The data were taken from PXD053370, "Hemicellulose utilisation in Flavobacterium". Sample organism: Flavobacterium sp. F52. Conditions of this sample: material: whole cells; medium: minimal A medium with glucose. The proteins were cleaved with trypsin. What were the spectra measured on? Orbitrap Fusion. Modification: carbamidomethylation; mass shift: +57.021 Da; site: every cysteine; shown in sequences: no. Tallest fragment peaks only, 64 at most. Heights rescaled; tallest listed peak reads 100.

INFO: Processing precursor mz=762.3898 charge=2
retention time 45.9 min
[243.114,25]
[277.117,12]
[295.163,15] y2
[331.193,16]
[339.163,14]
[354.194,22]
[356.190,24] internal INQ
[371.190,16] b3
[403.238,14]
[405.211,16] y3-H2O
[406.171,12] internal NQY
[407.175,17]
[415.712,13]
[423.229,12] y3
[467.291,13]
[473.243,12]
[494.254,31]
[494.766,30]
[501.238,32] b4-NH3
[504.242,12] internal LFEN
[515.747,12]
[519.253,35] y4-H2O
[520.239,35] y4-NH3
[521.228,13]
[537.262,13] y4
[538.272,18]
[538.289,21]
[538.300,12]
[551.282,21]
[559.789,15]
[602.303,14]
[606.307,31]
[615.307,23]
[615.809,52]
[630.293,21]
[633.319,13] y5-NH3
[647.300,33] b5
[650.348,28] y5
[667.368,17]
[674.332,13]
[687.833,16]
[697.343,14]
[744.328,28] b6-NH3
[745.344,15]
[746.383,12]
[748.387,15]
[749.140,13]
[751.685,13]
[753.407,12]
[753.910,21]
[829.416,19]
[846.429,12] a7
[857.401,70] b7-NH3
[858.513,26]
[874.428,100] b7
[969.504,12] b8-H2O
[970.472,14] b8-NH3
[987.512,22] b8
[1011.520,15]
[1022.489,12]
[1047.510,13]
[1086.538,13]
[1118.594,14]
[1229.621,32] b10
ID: QELFENIINQYI
Probability: 0.99
Other possibilities: nothing close
Elemental formula: C70H106N16O22
Calculated mass: 1522.7668 Da
Bond coverage: 6 of 11
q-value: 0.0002
Protein match: Xylose isomerase (xylA, A0A444VT62)
Residues: 430-441
Observed mass: 1522.765 Da
Order taken from the database: Q1-L3, F4-E5, N6-I7, Y11-I12